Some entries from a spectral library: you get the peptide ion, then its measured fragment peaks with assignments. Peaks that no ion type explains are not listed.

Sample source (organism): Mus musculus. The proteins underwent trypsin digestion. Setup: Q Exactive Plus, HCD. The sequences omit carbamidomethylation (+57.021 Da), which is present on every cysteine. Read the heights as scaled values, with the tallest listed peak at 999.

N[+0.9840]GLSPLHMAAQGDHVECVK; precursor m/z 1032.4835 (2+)
771.380	999 (y6)
1213.555	944 (y11)
1344.600	929 (y12)
535.254	745 (y4)
1142.530	726 (y10)
406.211	680 (y3)
720.367	627 (b7)
943.430	607 (y8)
851.414	596 (b8)
1293.590	588 (b13)
922.444	565 (b9)
1481.666	502 (y13)
634.321	339 (y5)
1071.484	305 (y9)
1691.808	302 (y15)
974.968	298 (y18²⁺)
1121.541	277 (b11)
373.171	176 (b4)
993.484	176 (b10)
1023.969	170 (precursor-NH3²⁺)
692.371	161 (a7)
846.403	154 (y15²⁺)
959.437	141 (b18²⁺)
258.145	138 (a3)
517.246	133 (y4-H2O)
470.225	128 (b5)
201.123	126 (int LS)
1430.633	123 (b14)
Chance of being right: 99%